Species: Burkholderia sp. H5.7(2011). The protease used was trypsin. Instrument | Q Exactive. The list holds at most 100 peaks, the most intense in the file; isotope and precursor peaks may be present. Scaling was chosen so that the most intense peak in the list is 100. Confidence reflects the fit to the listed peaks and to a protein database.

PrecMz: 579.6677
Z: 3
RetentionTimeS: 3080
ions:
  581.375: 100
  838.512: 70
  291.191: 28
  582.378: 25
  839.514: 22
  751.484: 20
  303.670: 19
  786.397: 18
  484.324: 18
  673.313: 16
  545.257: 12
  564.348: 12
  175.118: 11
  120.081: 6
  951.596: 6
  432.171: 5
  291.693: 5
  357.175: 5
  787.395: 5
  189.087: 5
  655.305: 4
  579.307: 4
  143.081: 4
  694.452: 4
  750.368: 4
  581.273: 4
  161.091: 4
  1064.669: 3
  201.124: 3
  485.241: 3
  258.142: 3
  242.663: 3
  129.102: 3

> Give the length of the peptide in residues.
Its length is 16 residues.

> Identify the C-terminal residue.
R, arginine.

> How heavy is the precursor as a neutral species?
That works out to 1735.981 Da: (m/z − 1.00728) × 3.

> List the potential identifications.
STQDLQLISGLPPLVR
Est. probability: 99%
Also possible: n/a

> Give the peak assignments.
161.09  a2
175.12  y1
189.09  b2
201.12  internal IS
242.66  y4 2+
258.14  internal ISG
291.19  y5 2+
291.69  y5 2+ isotope
357.18  internal QDL
432.17  b4
484.32  y4
545.26  b5
564.35  y5-NH3
581.38  y5
582.38  y5 isotope
655.31  b6-H2O
673.31  b6
694.45  y6
751.48  y7
786.40  b7
787.40  b7 isotope
838.51  y8
839.51  y8 isotope
951.60  y9

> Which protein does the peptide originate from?
Alpha-2-macroglobulin (WT26_26660, A0A1B4PZZ8, Burkholderia cepacia), residues 1357 to 1372; number of other genes with the same peptide: 23.